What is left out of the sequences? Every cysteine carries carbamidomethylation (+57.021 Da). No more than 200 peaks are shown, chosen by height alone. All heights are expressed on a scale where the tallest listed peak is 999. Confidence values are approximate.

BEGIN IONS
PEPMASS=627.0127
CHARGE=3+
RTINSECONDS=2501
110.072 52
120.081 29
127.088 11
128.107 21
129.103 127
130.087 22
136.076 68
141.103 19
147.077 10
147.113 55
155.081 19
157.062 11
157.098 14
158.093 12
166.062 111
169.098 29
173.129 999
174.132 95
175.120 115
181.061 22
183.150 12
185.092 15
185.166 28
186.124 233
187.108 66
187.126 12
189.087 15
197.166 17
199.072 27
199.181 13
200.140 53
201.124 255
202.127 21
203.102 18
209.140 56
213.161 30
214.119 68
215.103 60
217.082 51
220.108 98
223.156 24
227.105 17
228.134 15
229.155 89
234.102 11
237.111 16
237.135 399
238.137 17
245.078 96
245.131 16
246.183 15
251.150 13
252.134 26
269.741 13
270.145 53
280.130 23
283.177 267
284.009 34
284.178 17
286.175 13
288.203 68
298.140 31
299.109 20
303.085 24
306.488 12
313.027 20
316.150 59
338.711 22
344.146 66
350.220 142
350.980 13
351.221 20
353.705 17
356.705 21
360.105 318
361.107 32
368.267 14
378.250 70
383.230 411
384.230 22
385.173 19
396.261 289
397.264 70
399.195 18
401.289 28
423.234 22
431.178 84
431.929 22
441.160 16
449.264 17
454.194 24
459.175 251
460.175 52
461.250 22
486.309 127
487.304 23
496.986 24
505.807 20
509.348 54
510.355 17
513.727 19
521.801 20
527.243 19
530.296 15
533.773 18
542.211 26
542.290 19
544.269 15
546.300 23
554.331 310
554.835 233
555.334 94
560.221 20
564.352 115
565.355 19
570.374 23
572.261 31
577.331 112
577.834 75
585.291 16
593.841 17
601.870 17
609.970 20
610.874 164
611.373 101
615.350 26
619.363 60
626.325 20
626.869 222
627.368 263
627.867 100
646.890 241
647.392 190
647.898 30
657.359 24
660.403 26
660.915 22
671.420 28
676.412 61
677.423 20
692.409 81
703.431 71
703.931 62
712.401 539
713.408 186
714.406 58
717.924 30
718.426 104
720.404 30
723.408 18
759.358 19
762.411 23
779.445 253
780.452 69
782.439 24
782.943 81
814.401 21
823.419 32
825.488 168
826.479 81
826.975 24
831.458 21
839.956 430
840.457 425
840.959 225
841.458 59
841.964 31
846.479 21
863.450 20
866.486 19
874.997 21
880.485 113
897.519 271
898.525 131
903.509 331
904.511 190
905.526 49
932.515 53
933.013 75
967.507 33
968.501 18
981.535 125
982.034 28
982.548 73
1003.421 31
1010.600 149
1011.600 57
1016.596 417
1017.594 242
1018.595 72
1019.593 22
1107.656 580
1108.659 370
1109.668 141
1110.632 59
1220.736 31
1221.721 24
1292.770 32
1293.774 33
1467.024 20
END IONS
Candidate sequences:
  TVDEDVLPGKLPETPLR (99%)
Mods: none
Theoretical neutral mass: 1878.0098 Da
Precursor mass error: +3.4 ppm
Intensity explained: 47%
Protein's organism: Homo sapiens
Peak identities:
y1-NH3+	158.093
a2+	173.129
a2+ isotope	174.132
y1+	175.120
b2+	201.124
b2+ isotope	202.127
int. PGK	283.177
int. PGK isotope	284.178
y2+	288.203
b3-H2O+	298.140
b3+	316.150
int. VDE	344.146
y6++	356.705
int. DED	360.105
int. DED isotope	361.107
int. LPGK	396.261
int. LPGK isotope	397.264
int. VDED	459.175
int. VDED isotope	460.175
y4+	486.309
y9++	505.807
b5-H2O+	542.211
y10++	554.331
y10++ isotope	554.835
y10++ 2nd isotope	555.334
b5+	560.221
y11-H2O++	601.870
y11++	610.874
y11++ isotope	611.373
y5+	615.350
y12++	660.403
y6+	712.401
y6+ isotope	713.408
y6+ 2nd isotope	714.406
y13++	717.924
y14++	782.439
y7+	825.488
y15-NH3++	831.458
y15++	839.956
y15++ isotope	840.457
y15++ 2nd isotope	840.959
y15++ 3rd isotope	841.458
y16-H2O++	880.485
y9+	1010.600
y9+ isotope	1011.600
y10+	1107.656
y10+ isotope	1108.659
y10+ 2nd isotope	1109.668
y11+	1220.736

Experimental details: The sample was sourced from Homo sapiens. The fragments were produced by HCD.